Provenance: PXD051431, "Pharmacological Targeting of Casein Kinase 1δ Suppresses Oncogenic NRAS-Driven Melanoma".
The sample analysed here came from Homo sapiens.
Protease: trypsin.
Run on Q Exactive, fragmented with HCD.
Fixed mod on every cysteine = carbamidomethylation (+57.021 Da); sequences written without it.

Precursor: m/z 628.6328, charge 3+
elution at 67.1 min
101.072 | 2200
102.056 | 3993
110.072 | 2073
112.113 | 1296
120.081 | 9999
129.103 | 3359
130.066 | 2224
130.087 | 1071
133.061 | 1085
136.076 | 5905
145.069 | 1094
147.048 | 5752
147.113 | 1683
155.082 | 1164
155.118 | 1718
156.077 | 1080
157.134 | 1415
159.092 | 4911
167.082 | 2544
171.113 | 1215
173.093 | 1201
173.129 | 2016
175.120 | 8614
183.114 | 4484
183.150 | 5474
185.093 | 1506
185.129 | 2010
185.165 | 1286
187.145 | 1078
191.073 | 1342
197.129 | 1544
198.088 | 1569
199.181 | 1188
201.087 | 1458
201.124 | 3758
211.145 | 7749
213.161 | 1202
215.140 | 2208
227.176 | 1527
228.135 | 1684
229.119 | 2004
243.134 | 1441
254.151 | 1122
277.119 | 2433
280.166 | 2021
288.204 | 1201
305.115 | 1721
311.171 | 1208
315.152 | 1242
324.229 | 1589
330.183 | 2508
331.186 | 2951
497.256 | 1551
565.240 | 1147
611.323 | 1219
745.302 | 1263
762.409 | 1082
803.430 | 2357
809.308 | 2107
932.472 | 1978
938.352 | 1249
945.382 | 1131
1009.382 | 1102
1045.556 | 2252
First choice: LSAYDLVLAEDEEM[Oxidation]NR (90%)
Chemical formula: C79H126N20O31S
Calculated monoisotopic mass: 1882.8619 Da
Precursor mass error: +7.8 ppm
Intensity explained: 25%
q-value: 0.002
Taxon: Homo sapiens
Observed mass: 1882.877 Da
Residues whose order the peaks leave open: L1-S2, A3-V7, D11-E12, E13-N15
Ions assigned:
101.072 | 2200 [none]
102.056 | 3993 [E immonium]
110.072 | 2073 [none]
112.113 | 1296 [none]
120.081 | 9999 [none]
129.103 | 3359 [none]
130.066 | 2224 [none]
130.087 | 1071 [none]
133.061 | 1085 [none]
136.076 | 5905 [Y immonium]
145.069 | 1094 [none]
147.048 | 5752 [none]
147.113 | 1683 [none]
155.082 | 1164 [none]
155.118 | 1718 [none]
156.077 | 1080 [none]
157.134 | 1415 [none]
159.092 | 4911 [none]
167.082 | 2544 [none]
171.113 | 1215 [none]
173.093 | 1201 [none]
173.129 | 2016 [a_2]
175.120 | 8614 [y_1]
183.114 | 4484 [b_2-H2O]
183.150 | 5474 [none]
185.093 | 1506 [none]
185.129 | 2010 [none]
185.165 | 1286 [none]
187.145 | 1078 [none]
191.073 | 1342 [none]
197.129 | 1544 [none]
198.088 | 1569 [none]
199.181 | 1188 [none]
201.087 | 1458 [none]
201.124 | 3758 [b_2]
211.145 | 7749 [none]
213.161 | 1202 [none]
215.140 | 2208 [none]
227.176 | 1527 [none]
228.135 | 1684 [none]
229.119 | 2004 [none]
243.134 | 1441 [none]
254.151 | 1122 [b_3-H2O]
277.119 | 2433 [none]
280.166 | 2021 [none]
288.204 | 1201 [none]
305.115 | 1721 [none]
311.171 | 1208 [none]
315.152 | 1242 [none]
324.229 | 1589 [none]
330.183 | 2508 [none]
331.186 | 2951 [none]
497.256 | 1551 [none]
565.240 | 1147 [y_4]
611.323 | 1219 [none]
745.302 | 1263 [none]
762.409 | 1082 [b_7]
803.430 | 2357 [none]
809.308 | 2107 [y_6]
932.472 | 1978 [none]
938.352 | 1249 [y_7]
945.382 | 1131 [none]
1009.382 | 1102 [y_8]
1045.556 | 2252 [none]